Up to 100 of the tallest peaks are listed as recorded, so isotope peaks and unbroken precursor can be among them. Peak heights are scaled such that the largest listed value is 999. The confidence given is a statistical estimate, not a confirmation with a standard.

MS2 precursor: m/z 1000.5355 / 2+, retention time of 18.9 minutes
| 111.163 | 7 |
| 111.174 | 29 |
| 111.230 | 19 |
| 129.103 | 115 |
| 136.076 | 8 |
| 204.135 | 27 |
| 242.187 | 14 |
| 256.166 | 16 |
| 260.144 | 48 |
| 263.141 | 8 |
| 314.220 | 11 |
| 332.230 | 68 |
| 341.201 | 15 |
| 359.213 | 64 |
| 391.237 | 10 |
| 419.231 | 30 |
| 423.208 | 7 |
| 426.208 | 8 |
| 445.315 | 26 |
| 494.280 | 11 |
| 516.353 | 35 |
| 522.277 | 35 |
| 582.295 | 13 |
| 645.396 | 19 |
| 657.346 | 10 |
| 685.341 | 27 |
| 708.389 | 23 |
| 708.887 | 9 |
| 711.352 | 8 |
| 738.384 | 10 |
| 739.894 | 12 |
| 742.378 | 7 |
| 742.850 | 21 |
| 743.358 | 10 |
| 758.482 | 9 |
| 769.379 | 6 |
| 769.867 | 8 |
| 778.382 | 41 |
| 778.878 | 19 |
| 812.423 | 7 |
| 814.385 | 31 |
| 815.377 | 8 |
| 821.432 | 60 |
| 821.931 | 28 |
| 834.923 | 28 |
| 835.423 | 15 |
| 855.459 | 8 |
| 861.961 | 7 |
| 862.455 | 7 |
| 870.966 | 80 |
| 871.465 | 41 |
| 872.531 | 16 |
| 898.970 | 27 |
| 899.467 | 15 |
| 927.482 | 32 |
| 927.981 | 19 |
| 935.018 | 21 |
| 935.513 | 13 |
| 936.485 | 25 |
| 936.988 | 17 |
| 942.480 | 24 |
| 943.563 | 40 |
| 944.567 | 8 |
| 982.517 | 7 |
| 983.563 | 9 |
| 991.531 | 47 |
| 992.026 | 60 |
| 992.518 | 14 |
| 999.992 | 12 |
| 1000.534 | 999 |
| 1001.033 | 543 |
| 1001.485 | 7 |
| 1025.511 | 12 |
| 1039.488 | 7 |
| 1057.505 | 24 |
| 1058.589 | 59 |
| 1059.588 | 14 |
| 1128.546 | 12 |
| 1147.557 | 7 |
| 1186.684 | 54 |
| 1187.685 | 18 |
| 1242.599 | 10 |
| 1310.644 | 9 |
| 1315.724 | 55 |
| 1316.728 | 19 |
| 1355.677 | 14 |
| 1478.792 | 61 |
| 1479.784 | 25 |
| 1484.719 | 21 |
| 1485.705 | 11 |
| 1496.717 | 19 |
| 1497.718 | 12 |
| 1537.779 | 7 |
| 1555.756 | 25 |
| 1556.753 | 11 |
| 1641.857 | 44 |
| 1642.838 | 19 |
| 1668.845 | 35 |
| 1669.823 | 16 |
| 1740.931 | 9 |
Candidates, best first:
* MKVYYEKDANLEALKGK (firm)
Modifications: none; Elemental formula: C90H146N22O27S; Theoretical neutral mass: 1999.0448 Da; Mass error: +5.8 ppm; Cleavages seen: 16 of 16; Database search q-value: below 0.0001; Protein: Ketol-acid reductoisomerase (NADP(+)) (ilvC, Q72CA6); Protein's organism: Nitratidesulfovibrio vulgaris; Order not shown by the fragments: none
Fragment assignments: y1-H2O (129.10); immonium Y (136.08); y2 (204.14); internal LK (242.19); b2 (260.14); internal VY (263.14); y3-H2O (314.22); y3 (332.23); b3-H2O (341.20); b3 (359.21); internal KVY (391.24); internal VYY (426.21); y4 (445.32); a4 (494.28); y5 (516.35); b4 (522.28); y6 (645.40); a5 (657.35); b5 (685.34); y13++ (739.89); y7 (758.48); b13-H2O++ (769.38); b13-NH3++ (769.87); b13++ (778.38); b13++ 13C (778.88); y14-H2O++ (812.42); b6 (814.39); y14++ (821.43); y14++ 13C (821.93); b14++ (834.92); b14++ 13C (835.42); y15-H2O++ (861.96); y15++ (870.97); y15++ 13C (871.47); y8 (872.53); b15++ (898.97); b15++ 13C (899.47); b16++ (927.48); b16++ 13C (927.98); y16++ (935.02); y16++ 13C (935.51); b7 (942.48); y9 (943.56); y9 13C (944.57); parent-H2O++ (991.53); parent-H2O++ 13C (992.03); parent++ (1000.53); parent++ 13C (1001.03); b8-H2O (1039.49); b8 (1057.51); y10 (1058.59); y10 13C (1059.59); b9 (1128.55); y11 (1186.68); y11 13C (1187.69); b10 (1242.60); y12 (1315.72); y12 13C (1316.73); b11 (1355.68); y13 (1478.79); y13 13C (1479.78); b12 (1484.72); b13 (1555.76); b13 13C (1556.75); y14 (1641.86); b14 (1668.85); y15 (1740.93)

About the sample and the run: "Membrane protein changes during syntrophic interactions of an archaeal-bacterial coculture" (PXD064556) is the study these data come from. Species listed for the study: Nitratidesulfovibrio vulgaris str. Hildenborough and Methanococcus maripaludis S2. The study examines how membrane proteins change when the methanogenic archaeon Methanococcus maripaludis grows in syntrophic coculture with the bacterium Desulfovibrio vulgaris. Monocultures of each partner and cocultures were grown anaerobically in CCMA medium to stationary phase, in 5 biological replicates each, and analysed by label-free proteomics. Sample conditions: material: whole cells; medium: CCMA medium, anaerobic, 37 °C; time: stationary phase. The protease here was trypsin. Run on Orbitrap Exploris 480, fragmented with HCD.